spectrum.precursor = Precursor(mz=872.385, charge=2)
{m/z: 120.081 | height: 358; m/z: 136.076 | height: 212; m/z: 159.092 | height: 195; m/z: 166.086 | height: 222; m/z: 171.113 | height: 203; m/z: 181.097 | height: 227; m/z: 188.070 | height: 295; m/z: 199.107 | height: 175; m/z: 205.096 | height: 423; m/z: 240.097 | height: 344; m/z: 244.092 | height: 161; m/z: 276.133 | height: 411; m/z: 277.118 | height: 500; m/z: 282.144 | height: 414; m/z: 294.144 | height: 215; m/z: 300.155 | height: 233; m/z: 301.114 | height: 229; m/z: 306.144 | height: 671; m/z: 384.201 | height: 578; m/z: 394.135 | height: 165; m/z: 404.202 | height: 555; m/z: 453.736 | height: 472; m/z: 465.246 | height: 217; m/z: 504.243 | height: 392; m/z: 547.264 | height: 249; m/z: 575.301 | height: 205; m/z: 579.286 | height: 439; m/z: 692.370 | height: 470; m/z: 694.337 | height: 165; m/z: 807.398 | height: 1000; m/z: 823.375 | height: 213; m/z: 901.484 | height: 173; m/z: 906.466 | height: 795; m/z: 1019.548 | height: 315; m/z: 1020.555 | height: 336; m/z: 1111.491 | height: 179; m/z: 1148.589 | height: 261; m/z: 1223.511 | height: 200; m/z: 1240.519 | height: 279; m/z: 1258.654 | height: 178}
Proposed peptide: VFHYFESNSEPTTW
Est. probability: 99%
Modifications: none
Elemental formula: C82H106N18O25
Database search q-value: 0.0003
Termini: one end was not made by the enzyme
Residues whose order the peaks leave open: V1-H3, S7-S9, P11-T12
Ion assignments: 306.14 y2, 384.20 b3, 205.10 y1, 282.14 int(PTT-H2O), 504.24 y4, 120.08 imm. F, 1240.52 b10, 547.26 b4, 300.16 int(PTT), 823.38 b6, 136.08 imm. Y, 159.09 imm. W, 1111.49 b9, 694.34 b5

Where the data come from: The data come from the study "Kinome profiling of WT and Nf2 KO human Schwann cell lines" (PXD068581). In terms of species, the sample is from Homo sapiens. Cleavage enzyme: trypsin. Fragment spectra were generated by HCD and measured on Q Exactive HF.